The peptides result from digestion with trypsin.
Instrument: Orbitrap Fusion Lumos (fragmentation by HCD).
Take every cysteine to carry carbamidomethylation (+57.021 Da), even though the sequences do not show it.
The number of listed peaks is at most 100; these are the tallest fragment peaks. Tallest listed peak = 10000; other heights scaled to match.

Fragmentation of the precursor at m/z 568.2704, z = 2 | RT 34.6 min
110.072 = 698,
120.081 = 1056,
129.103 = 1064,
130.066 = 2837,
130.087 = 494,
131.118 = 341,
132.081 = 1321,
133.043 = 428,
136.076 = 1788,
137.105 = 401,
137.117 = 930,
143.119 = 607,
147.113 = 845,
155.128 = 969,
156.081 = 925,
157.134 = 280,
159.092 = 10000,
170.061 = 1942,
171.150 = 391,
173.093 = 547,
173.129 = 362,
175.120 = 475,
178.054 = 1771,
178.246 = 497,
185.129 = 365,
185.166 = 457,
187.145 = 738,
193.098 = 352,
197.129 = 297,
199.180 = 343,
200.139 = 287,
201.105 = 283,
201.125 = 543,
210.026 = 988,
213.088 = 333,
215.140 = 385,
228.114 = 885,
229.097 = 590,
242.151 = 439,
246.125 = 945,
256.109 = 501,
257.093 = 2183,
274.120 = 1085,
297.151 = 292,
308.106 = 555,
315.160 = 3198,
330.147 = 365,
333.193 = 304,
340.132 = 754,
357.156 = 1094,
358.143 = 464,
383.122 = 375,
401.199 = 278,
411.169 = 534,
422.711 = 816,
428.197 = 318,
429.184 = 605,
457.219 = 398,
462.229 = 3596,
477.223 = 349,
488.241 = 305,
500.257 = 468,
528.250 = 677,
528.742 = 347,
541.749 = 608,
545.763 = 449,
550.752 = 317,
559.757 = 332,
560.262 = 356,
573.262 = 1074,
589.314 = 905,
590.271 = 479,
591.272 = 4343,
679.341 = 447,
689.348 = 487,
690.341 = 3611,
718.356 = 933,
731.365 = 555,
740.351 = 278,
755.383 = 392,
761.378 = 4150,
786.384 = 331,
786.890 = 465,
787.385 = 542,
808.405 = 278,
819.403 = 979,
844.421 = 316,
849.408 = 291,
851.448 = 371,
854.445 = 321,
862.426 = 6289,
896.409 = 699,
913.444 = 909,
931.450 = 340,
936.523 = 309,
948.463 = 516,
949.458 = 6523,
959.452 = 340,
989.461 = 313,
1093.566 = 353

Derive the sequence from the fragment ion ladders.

For the precursor at m/z 568.2704 in charge state 2+, the neutral mass is 1134.526 Da.

y ions: C-terminus first, starting mass water plus a proton (19.018):
y1 155.128: +136.110 = K(+8.01)
y2 315.160: +160.032 = C(+57.02)
y3 462.229: +147.069 = F
y4 591.272: +129.043 = E
y5 690.341: +99.069 = V
y6 761.378: +71.037 = A
y7 862.426: +101.048 = T
y8 949.458: +87.032 = S
Between the last y ion and the whole peptide (MH+): 186.08 = W

The peptide that matches is WSTAVEFCK(+8), with a calculated mass of 1134.526 Da.

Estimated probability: 0.99
What each peak is:
159.09 Imm-W
949.46 y8+
862.43 y7+
591.27 y4+
761.38 y6+
690.34 y5+
462.23 y3+
315.16 y2+
357.16 b3-H2O+
274.12 b2+
573.26 y4-H2O+
120.08 Imm-F
155.13 y1+
246.13 a2+
137.12 y1-H2O+
422.71 y7-H2O++
308.11 int. FC
173.09 int. TA
256.11 b2-H2O+
133.04 Imm-C(cam)
560.26 p-NH3++ isotope
931.45 y8-H2O+
559.76 p-NH3++
428.20 b4-H2O+
844.42 y7-H2O+
297.15 y2-H2O+